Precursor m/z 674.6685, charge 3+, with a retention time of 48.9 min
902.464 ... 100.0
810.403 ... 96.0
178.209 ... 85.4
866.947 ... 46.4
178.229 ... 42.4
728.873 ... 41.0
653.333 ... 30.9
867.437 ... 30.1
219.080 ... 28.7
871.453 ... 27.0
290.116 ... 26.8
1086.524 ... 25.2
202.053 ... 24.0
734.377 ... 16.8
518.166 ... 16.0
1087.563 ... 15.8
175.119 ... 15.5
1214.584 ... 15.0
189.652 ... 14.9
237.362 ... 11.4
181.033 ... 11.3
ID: AM[Oxidation]AIYK[GG]QSQHMTEVVR
How sure: 99%
Also possible: -
Elemental formula: C85H140N26O27S2 | Calculated monoisotopic mass: 2020.9823 Da | Error: +0.7 ppm | Bonds covered: 9 of 15 | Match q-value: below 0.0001 | Protein match: Cellular tumor antigen p53 (TP53, P04637) | Organism: Homo sapiens
Peak labels: 175.119 y1, 734.377 y6, 871.453 y7, 1086.524 y9, 1214.584 y10, 728.873 y11^2, 810.403 y12^2, 866.947 y13^2, 902.464 y14^2, 219.080 b2, 290.116 b3, 653.333 precursor-CH4SO^3

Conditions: The sample analysed here came from Homo sapiens. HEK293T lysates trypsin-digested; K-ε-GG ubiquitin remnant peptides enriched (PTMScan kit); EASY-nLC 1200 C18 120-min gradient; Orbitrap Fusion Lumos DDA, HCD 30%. Sample details: strain: HEK293T; material: cells; extract: K-ε-GG ubiquitin remnant peptide enrichment. Protein cleavage by trypsin. Spectra were acquired by HCD fragmentation; the instrument was Orbitrap Fusion Lumos.